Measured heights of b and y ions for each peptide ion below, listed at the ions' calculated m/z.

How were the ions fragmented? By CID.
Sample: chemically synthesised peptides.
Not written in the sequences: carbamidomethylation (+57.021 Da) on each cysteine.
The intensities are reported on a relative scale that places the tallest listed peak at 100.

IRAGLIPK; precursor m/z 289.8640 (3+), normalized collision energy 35
122.586 3 y2(2+)
147.113 1 y1
171.118 1 b3(2+)
179.128 9 y3(2+)
199.629 4 b4(2+)
235.670 2 y4(2+)
244.166 100 y2
256.171 17 b5(2+)
264.181 1 y5(2+)
270.192 2 b2
299.700 5 y6(2+)
312.713 58 b6(2+)
357.250 23 y3
377.750 14 y7(2+)
398.251 7 b4
470.334 2 y4
511.335 31 b5

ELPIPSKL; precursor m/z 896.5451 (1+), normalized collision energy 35
260.197 2 y2
340.187 1 b3
347.229 2 y3
444.282 100 y4
453.271 1 b4
557.366 1 y5
637.356 1 b6
654.419 63 y6
765.451 4 b7
767.503 10 y7

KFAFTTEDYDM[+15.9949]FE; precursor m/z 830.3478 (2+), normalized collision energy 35
276.171 3 b2
295.129 32 y2
347.208 9 b3
348.689 2 b6(2+)
413.211 2 b7(2+)
442.164 14 y3
470.724 1 b8(2+)
494.276 29 b4
552.256 3 b9(2+)
557.191 16 y4
595.324 27 b5
609.769 9 b10(2+)
683.287 52 b11(2+)
696.372 23 b6
720.255 23 y5
756.821 100 b12(2+)
835.281 2 y6
940.441 34 b8
964.324 20 y7
1065.372 33 y8
1103.504 50 b9
1166.419 34 y9
1218.531 29 b10
1313.488 25 y10
1365.567 95 b11
1384.525 16 y11
1512.635 6 b12

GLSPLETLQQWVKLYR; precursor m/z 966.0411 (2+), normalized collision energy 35
338.182 5 y2
451.266 9 y3
579.361 21 y4
597.324 2 b6
667.883 4 y10(2+)
678.430 16 y5
698.372 1 b7
732.404 8 y11(2+)
788.946 1 y12(2+)
811.456 3 b8
837.472 100 y13(2+)
864.509 16 y6
880.988 42 y14(2+)
937.530 2 y15(2+)
939.515 5 b9
992.568 16 y7
1067.573 2 b10
1120.626 23 y8
1233.710 14 y9
1253.652 3 b11
1334.758 22 y10
1352.721 5 b12
1463.801 7 y11
1480.816 1 b13
1576.885 3 y12
1593.900 4 b14
1673.937 3 y13
1756.963 4 b15

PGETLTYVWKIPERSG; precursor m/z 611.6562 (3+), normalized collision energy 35
273.138 4 y5(2+)
284.124 10 b3
319.172 3 y3
329.680 3 y6(2+)
385.172 6 b4
393.727 7 y7(2+)
448.215 3 y4
486.767 6 y8(2+)
498.256 15 b5
536.301 10 y9(2+)
545.268 100 y5
588.308 11 b10(2+)
599.304 12 b6
617.833 1 y10(2+)
644.850 24 b11(2+)
658.352 41 y6
668.356 22 y11(2+)
693.377 7 b12(2+)
724.898 15 y12(2+)
757.898 7 b13(2+)
762.367 9 b7
775.422 46 y13(2+)
786.447 18 y7
835.949 3 b14(2+)
839.944 24 y14(2+)
861.435 15 b8
868.454 88 y15(2+)
879.465 2 b15(2+)
972.526 9 y8
1047.515 10 b9
1071.595 1 y9
1175.609 4 b10

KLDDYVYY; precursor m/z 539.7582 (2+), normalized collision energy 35
182.081 31 y1
345.145 53 y2
357.213 1 b3
444.213 3 y3
449.221 9 b7(2+)
472.240 3 b4
607.276 2 y4
635.304 5 b5
734.372 74 b6
897.435 100 b7

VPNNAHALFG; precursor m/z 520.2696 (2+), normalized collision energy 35
197.128 2 b2
223.108 33 y2
272.648 5 y5(2+)
311.171 1 b3
317.159 4 b6(2+)
336.192 5 y3
352.677 21 b7(2+)
407.229 5 y4
409.219 44 b8(2+)
422.209 2 y8(2+)
425.214 5 b4
470.735 100 y9(2+)
482.754 67 b9(2+)
496.251 6 b5
544.288 4 y5
615.325 3 y6
633.310 12 b6
704.347 17 b7
729.368 3 y7
817.432 65 b8
843.411 10 y8
940.464 5 y9

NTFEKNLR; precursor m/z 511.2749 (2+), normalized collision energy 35
175.119 7 y1
216.098 18 b2
288.203 7 y2
363.166 11 b3
402.246 32 y3
403.730 100 y6(2+)
454.253 71 y7(2+)
492.209 11 b4
530.341 57 y4
659.383 68 y5
806.452 79 y6
847.431 4 b7

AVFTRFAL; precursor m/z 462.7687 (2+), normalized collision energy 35
132.102 2 y1
171.113 25 b2
203.139 6 y2
318.181 7 b3
350.207 8 y3
361.703 2 b6(2+)
377.716 55 y6(2+)
397.221 31 b7(2+)
419.229 7 b4
427.250 3 y7(2+)
506.309 7 y4
575.330 10 b5
607.356 19 y5
722.398 11 b6
754.425 100 y6
793.436 40 b7

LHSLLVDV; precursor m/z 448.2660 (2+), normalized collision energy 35
233.113 92 y2
251.150 2 b2
332.182 14 y3
389.727 31 b7(2+)
564.350 21 b5
645.382 3 y6
663.419 100 b6
778.446 54 b7